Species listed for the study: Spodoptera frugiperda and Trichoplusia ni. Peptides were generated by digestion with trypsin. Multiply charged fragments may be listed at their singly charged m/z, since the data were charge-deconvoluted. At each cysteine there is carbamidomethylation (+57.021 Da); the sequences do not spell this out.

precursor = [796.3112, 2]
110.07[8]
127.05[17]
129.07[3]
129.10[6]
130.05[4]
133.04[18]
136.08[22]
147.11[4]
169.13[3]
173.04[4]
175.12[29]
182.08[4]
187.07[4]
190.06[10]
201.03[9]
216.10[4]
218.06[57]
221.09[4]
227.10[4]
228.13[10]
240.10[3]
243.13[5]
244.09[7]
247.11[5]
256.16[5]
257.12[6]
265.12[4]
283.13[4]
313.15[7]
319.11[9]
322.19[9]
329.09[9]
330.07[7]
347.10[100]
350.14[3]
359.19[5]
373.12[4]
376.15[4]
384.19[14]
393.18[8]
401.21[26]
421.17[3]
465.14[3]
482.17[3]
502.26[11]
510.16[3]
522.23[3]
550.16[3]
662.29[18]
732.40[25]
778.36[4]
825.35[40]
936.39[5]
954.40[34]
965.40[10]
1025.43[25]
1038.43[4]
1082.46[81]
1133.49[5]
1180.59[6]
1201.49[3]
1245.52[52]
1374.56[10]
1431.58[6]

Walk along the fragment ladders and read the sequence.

Neutral mass 1590.608 Da (precursor m/z 796.3112, 2+).

y series, read from the C-terminus, starting from water plus a proton (19.018):
y1 175.12: +156.10 = R
y3 401.21: +226.09 = maybe E + P; order not shown
y4 502.26: +101.05 = T
y5 662.29: +160.03 = C(+57.02)
y6 825.35: +163.06 = Y
y7 954.40: +129.05 = E
y8 1025.43: +71.03 = A
y9 1082.46: +57.03 = G
y10 1245.52: +163.06 = Y
y11 1374.56: +129.04 = E
y12 1431.58: +57.02 = G
From the last y ion to the intact peptide (MH+): 160.04 = C(+57.02)

We read the b series from the N-terminus, starting from a proton (1.007):
b2 218.06: +217.05 = maybe C(+57.02) + G; order not shown
b3 347.10: +129.04 = E
b4 510.16: +163.06 = Y

Together the steps give CGEYGAEYCT[226.09 Da]R, with each open stretch written as its mass.

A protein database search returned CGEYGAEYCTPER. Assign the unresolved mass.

Gap 226.09 -> PE (226.095)
The peptide's calculated mass is 1590.608 Da.

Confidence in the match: 99%
Annotation:
mz,ion
347.10,b3
1082.46,y9
218.06,b2
1245.52,y10
825.35,y6
954.40,y7
175.12,y1
401.21,y3
1025.43,y8
136.08,immonium Y
133.04,a1
662.29,y5
384.19,y3-NH3
502.26,y4
190.06,a2
1374.56,y11
329.09,b3-H2O
319.11,a3
1431.58,y12
936.39,y7-H2O
221.09,int(YG)
187.07,int(GE)
227.10,int(PE)
421.17,int(EYGA)
350.14,int(GEY)
510.16,b4
129.07,int(GA)
482.17,a4